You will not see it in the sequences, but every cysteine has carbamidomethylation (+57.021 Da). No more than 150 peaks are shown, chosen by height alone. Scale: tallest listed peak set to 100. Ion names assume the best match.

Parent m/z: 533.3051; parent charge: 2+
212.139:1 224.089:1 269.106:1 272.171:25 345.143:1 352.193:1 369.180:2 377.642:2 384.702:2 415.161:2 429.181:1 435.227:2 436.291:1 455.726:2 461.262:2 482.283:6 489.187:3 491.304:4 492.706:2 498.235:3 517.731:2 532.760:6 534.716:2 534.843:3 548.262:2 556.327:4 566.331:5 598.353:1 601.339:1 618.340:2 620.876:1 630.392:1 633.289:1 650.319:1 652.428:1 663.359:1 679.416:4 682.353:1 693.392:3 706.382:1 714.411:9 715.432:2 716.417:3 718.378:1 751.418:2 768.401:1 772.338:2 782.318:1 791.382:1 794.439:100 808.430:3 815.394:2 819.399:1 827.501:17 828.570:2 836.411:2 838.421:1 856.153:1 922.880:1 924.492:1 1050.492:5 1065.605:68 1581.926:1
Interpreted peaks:
mz,ion
272.171,y2 +PR
714.411,y5 +K[hydroxyisobutyryl]LD
827.501,y6 +I
352.193,b3 +THI
566.331,b4 +K[hydroxyisobutyryl]
679.416,b5 +L
794.439,b6 +D
1065.605,parent
First choice: THIK[hydroxyisobutyryl]LDPR
Conf.: 90%
Mass error: -2.1 ppm | Explained intensity: 68% | Bonds covered: 5 of 7 | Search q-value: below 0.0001 | Source protein: Organic solute transporter subunit alpha (Slc51a, Q8R000) | Protein positions: 6-13 | Species: Mus musculus | Neutral mass: 1064.596 Da | Stretches of unproven order: T1-H2, P7-R8

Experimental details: The sample comes from Mus musculus. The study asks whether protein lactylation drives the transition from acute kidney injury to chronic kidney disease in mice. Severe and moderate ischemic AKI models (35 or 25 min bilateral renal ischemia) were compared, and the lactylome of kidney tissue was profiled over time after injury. Sample details: material: kidney. Proteins were proteolysed with trypsin. Recorded on timsTOF Pro. Where isotope peaks gave a fragment's charge, it was converted to its singly charged m/z.